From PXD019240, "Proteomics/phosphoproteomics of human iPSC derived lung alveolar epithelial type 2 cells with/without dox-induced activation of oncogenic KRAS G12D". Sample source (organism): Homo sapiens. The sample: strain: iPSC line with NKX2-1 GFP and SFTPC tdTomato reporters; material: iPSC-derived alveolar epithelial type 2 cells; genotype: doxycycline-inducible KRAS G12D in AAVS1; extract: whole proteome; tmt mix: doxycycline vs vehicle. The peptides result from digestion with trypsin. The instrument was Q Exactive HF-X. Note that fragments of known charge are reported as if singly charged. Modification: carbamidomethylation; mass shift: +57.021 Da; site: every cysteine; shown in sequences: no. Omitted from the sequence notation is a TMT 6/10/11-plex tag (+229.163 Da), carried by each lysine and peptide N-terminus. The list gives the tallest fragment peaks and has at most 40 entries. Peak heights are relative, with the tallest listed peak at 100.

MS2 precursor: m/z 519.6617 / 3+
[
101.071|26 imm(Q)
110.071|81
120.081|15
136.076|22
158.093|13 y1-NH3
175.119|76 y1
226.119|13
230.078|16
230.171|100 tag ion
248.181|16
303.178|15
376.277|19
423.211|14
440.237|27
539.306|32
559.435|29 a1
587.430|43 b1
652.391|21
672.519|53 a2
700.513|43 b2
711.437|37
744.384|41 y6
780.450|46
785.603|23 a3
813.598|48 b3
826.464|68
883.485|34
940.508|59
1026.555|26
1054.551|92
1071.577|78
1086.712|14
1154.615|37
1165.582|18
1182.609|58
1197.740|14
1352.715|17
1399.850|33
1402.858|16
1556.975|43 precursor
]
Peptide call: KIIPQCIAR - 99%
Calculated monoisotopic mass: 1555.9638 Da
Backbone bonds with an ion: 4 of 8
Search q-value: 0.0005
Protein match: Ribosome production factor 1 (RPF1, Q9H9Y2)
Position in protein: 182-190
Protein's organism: Homo sapiens
Observed mass: 1555.963 Da
Order taken from the database: P4-A8